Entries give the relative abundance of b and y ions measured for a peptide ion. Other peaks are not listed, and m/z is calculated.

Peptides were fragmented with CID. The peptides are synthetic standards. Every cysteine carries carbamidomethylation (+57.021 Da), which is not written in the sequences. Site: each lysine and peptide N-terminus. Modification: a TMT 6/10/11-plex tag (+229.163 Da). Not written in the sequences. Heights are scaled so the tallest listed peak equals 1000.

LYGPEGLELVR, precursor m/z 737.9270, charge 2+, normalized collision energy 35
274.187 = 10 "y2"
315.203 = 270 "y5^2"
343.254 = 560 "b1"
387.271 = 230 "y3"
456.761 = 40 "y8^2"
506.318 = 490 "b2"
516.314 = 30 "y4"
563.339 = 330 "b3"
629.398 = 30 "y5"
660.392 = 20 "b4"
686.420 = 620 "y6"
789.434 = 470 "b5"
815.462 = 30 "y7"
846.456 = 260 "b6"
912.515 = 290 "y8"
959.540 = 110 "b7"
969.536 = 720 "y9"
1088.583 = 540 "b8"
1132.600 = 1000 "y10"
1201.667 = 220 "b9"
1300.735 = 300 "b10"

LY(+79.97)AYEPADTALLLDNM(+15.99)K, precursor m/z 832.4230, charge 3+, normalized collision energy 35
343.254 = 51 "b1"
376.276 = 321 "y1"
376.694 = 141 "y4^2"
433.236 = 38 "y5^2"
489.778 = 77 "y6^2"
523.311 = 192 "y2"
546.320 = 77 "y7^2"
586.284 = 51 "b2"
632.363 = 51 "y9^2"
637.354 = 282 "y3"
657.321 = 38 "b3"
725.395 = 51 "y11^2"
752.381 = 1000 "y4"
773.921 = 90 "y12^2"
820.384 = 321 "b4"
865.465 = 577 "y5"
919.974 = 13 "y14^2"
949.427 = 513 "b5"
955.493 = 26 "y15^2"
978.549 = 244 "y6"
1046.480 = 26 "b6"
1077.007 = 51 "y16^2"
1091.633 = 115 "y7"
1117.517 = 77 "b7"
1162.670 = 51 "y8"
1232.544 = 38 "b8"
1333.591 = 13 "b9"
1404.629 = 38 "b10"
1517.713 = 51 "b11"
1630.797 = 26 "b12"

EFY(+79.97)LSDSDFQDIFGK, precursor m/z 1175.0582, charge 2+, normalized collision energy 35
359.213 = 190 "b1"
376.276 = 520 "y1"
433.297 = 120 "y2"
506.281 = 140 "b2"
542.305 = 20 "y7^2"
580.366 = 280 "y3"
599.819 = 70 "y8^2"
643.335 = 250 "y9^2"
693.450 = 460 "y4"
700.848 = 150 "y10^2"
744.364 = 140 "y11^2"
749.311 = 450 "b3"
800.906 = 170 "y12^2"
808.477 = 290 "y5"
862.395 = 220 "b4"
922.421 = 160 "y13^2"
936.535 = 250 "y6"
949.427 = 330 "b5"
1064.454 = 620 "b6"
1083.604 = 920 "y7"
1151.486 = 1000 "b7"
1198.631 = 150 "y8"
1266.513 = 530 "b8"
1285.663 = 660 "y9"
1400.690 = 180 "y10"
1413.581 = 230 "b9"
1487.722 = 260 "y11"
1541.640 = 50 "b10"
1600.806 = 210 "y12"
1656.667 = 210 "b11"
1769.751 = 100 "b12"
1843.835 = 110 "y13"
1916.819 = 110 "b13"
1973.841 = 170 "b14"
1990.904 = 70 "y14"

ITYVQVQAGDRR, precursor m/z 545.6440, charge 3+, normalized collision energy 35
166.114 = 1000 "y2^2"
175.119 = 167 "y1"
223.627 = 13 "y3^2"
252.138 = 13 "y4^2"
287.656 = 51 "y5^2"
331.220 = 167 "y2"
343.254 = 128 "b1"
351.686 = 38 "y6^2"
401.220 = 167 "y7^2"
444.302 = 64 "b2"
446.247 = 64 "y3"
465.249 = 51 "y8^2"
503.268 = 77 "y4"
514.783 = 526 "y9^2"
574.306 = 103 "y5"
596.315 = 13 "y10^2"
607.365 = 551 "b3"
646.839 = 295 "y11^2"
702.364 = 90 "y6"
706.434 = 449 "b4"
730.907 = 461 "b11^2"
801.433 = 13 "y7"
834.492 = 487 "b5"
929.491 = 13 "y8"
933.561 = 205 "b6"
1061.619 = 26 "b7"
1132.656 = 26 "b8"
1189.678 = 13 "b9"
1304.705 = 833 "b10"

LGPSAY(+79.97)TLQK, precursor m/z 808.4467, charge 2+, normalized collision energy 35
343.254 = 820 "b1"
376.276 = 590 "y1"
400.276 = 780 "b2"
497.328 = 40 "b3"
504.334 = 370 "y2"
516.770 = 20 "y6^2"
584.361 = 250 "b4"
608.812 = 90 "y8^2"
617.418 = 260 "y3"
637.323 = 170 "y9^2"
655.398 = 210 "b5"
718.466 = 320 "y4"
898.427 = 190 "b6"
961.496 = 250 "y5"
999.475 = 70 "b7"
1032.533 = 440 "y6"
1112.559 = 240 "b8"
1119.565 = 370 "y7"
1216.618 = 720 "y8"
1240.618 = 520 "b9"
1273.639 = 1000 "y9"

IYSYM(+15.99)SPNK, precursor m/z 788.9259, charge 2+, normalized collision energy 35
343.254 = 500 "b1"
506.318 = 500 "b2"
587.371 = 1000 "y3"
593.350 = 500 "b3"
674.403 = 1000 "y4"
1071.534 = 500 "y7"
1234.598 = 1000 "y8"

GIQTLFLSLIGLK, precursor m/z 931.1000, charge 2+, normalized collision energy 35
287.192 = 71 "b1"
376.276 = 786 "y1"
400.276 = 286 "b2"
430.294 = 71 "y6^2"
486.836 = 71 "y7^2"
489.360 = 357 "y2"
528.334 = 250 "b3"
546.381 = 1000 "y3"
629.382 = 428 "b4"
659.465 = 643 "y4"
667.436 = 107 "y10^2"
731.466 = 36 "y11^2"
742.466 = 714 "b5"
772.549 = 571 "y5"
788.008 = 286 "y12^2"
859.581 = 857 "y6"
889.534 = 929 "b6"
972.665 = 428 "y7"
1002.619 = 643 "b7"
1089.651 = 322 "b8"
1119.734 = 857 "y8"
1202.735 = 214 "b9"
1232.818 = 250 "y9"
1315.819 = 464 "b10"
1333.866 = 250 "y10"
1372.840 = 322 "b11"
1461.924 = 214 "y11"
1485.924 = 286 "b12"

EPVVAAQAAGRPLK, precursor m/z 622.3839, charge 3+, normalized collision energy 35
293.710 = 10 "y3^2"
359.213 = 220 "b1"
376.276 = 90 "y1"
435.790 = 10 "y6^2"
456.266 = 20 "b2"
471.308 = 20 "y7^2"
489.360 = 20 "y2"
535.338 = 20 "y8^2"
555.334 = 60 "b3"
570.856 = 40 "y9^2"
586.413 = 230 "y3"
606.375 = 70 "y10^2"
640.370 = 100 "b11^2"
654.402 = 80 "b4"
655.909 = 70 "y11^2"
705.443 = 30 "y12^2"
725.440 = 80 "b5"
745.438 = 40 "b13^2"
753.970 = 1000 "y13^2"
796.477 = 40 "b6"
799.535 = 30 "y5"
870.572 = 30 "y6"
924.535 = 40 "b7"
941.609 = 30 "y7"
995.572 = 10 "b8"
1069.668 = 20 "y8"
1123.631 = 10 "b10"
1140.705 = 20 "y9"
1211.742 = 10 "y10"

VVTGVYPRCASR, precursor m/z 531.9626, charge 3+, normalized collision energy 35
175.119 = 133 "y1"
247.113 = 10 "y4^2"
262.151 = 20 "y2"
329.239 = 204 "b1"
333.188 = 41 "y3"
373.690 = 122 "y6^2"
428.307 = 143 "b2"
455.222 = 51 "y7^2"
493.219 = 163 "y4"
504.756 = 82 "y8^2"
551.335 = 102 "b8^2"
583.790 = 214 "y10^2"
586.376 = 623 "b4"
631.350 = 71 "b9^2"
633.325 = 704 "y11^2"
649.320 = 20 "y5"
666.868 = 143 "b10^2"
685.445 = 1000 "b5"
710.384 = 888 "b11^2"
746.373 = 41 "y6"
848.508 = 235 "b6"
909.436 = 20 "y7"

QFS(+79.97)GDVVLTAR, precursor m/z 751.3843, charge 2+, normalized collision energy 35
329.716 = 20 "y6^2"
347.204 = 30 "y3"
358.229 = 80 "b1"
415.740 = 10 "y8^2"
460.288 = 80 "y4"
505.297 = 70 "b2"
559.356 = 80 "y5"
572.774 = 10 "y10^2"
658.425 = 1000 "y6"
672.296 = 70 "b3"
729.317 = 270 "b4"
773.452 = 30 "y7"
830.473 = 310 "y8"
844.344 = 110 "b5"
943.412 = 70 "b6"
997.471 = 50 "y9"
1042.481 = 70 "b7"
1144.540 = 50 "y10"
1155.565 = 40 "b8"
1327.650 = 40 "b10"

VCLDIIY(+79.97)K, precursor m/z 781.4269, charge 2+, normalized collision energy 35
329.239 = 100 "b1"
376.276 = 100 "y1"
489.269 = 120 "b2"
602.353 = 90 "b3"
619.305 = 180 "y2"
717.380 = 660 "b4"
732.389 = 1000 "y3"
830.464 = 150 "b5"
845.474 = 480 "y4"
943.548 = 150 "b6"
960.500 = 140 "y5"
1073.584 = 80 "y6"
1186.578 = 60 "b7"
1233.615 = 60 "y7"

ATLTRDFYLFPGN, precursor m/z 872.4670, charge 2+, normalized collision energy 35
287.135 = 140 "y3"
301.207 = 20 "b1"
402.255 = 20 "b2"
434.203 = 100 "y4"
444.261 = 30 "b6^2"
515.339 = 20 "b3"
517.795 = 10 "b7^2"
599.327 = 40 "b8^2"
616.387 = 10 "b4"
655.869 = 250 "b9^2"
710.351 = 10 "y6"
729.403 = 1000 "b10^2"
772.488 = 10 "b5"
777.930 = 110 "b11^2"
806.440 = 230 "b12^2"
857.419 = 30 "y7"
887.515 = 130 "b6"
1034.583 = 30 "b7"
1197.646 = 60 "b8"
1229.595 = 20 "y10"
1310.731 = 230 "b9"
1342.679 = 20 "y11"
1443.727 = 20 "y12"
1457.799 = 610 "b10"

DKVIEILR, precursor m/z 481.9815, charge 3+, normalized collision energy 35
175.119 = 195 "y1"
288.203 = 26 "y2"
345.197 = 104 "b1"
351.731 = 104 "b2^2"
401.287 = 299 "y3"
457.807 = 156 "b4^2"
522.329 = 493 "b5^2"
530.330 = 26 "y4"
550.374 = 325 "y7^2"
578.871 = 1000 "b6^2"
635.413 = 584 "b7^2"
643.414 = 493 "y5"
742.482 = 26 "y6"

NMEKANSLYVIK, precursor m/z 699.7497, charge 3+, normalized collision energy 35
344.213 = 70 "b1"
376.276 = 320 "y1"
432.791 = 10 "y5^2"
475.254 = 40 "b2"
476.307 = 10 "y6^2"
481.281 = 110 "b4^2"
489.360 = 470 "y2"
516.799 = 100 "b5^2"
573.821 = 450 "b6^2"
588.428 = 420 "y3"
604.296 = 160 "b3"
617.337 = 470 "b7^2"
673.879 = 870 "b8^2"
747.476 = 180 "y9^2"
751.492 = 520 "y4"
755.410 = 1000 "b9^2"
804.945 = 740 "b10^2"
811.998 = 50 "y10^2"
861.487 = 260 "b11^2"
864.576 = 130 "y5"
877.518 = 80 "y11^2"
951.608 = 120 "y6"
961.554 = 200 "b4"
1032.591 = 20 "b5"
1065.651 = 50 "y7"
1136.688 = 30 "y8"
1146.634 = 10 "b6"
1346.750 = 10 "b8"
1509.814 = 10 "b9"
1608.882 = 10 "b10"